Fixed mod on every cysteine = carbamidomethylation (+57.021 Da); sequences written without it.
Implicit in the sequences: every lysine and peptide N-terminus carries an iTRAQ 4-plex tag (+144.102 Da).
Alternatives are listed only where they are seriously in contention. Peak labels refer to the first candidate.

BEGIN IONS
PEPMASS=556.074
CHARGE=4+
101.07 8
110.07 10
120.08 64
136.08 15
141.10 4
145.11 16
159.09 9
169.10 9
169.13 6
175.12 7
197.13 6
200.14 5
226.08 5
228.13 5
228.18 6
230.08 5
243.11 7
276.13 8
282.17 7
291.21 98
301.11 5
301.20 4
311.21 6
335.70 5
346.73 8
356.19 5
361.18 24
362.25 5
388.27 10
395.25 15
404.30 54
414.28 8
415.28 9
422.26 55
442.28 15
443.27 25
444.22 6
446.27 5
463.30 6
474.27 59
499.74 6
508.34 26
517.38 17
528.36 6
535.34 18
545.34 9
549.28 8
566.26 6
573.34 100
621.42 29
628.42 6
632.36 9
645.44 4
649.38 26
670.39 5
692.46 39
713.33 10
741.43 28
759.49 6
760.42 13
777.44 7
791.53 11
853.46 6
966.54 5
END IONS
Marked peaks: {"291.21": "y_1 +K", "404.30": "y_2 +L", "517.38": "y_3 +L", "645.44": "y_4 +Q", "759.49": "y_5 +N", "282.17": "b_1 +H", "395.25": "b_2 +I", "508.34": "b_3 +L", "621.42": "b_4 +L", "311.21": "b_4++", "692.46": "b_5 +A", "346.73": "b_5++", "791.53": "b_6 +V", "628.42": "y_4-NH3", "301.11": "internal AND", "356.19": "internal LNQ", "101.07": "immonium Q", "110.07": "immonium H", "145.11": "intact tag"}
Assignment: HILLAVANDEELNQLLK [99%]
Bond coverage: 11 of 16 | Measured neutral mass: 2220.267 Da

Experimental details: Sample origin: Mus musculus. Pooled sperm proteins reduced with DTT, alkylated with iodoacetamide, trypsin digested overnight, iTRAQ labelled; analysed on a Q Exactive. Conditions of this sample: material: sperm; itraq mix: Cmtm4 knockout and wild type. Digestion of the proteins employed trypsin. The mass spectrometer used for acquisition was Q Exactive.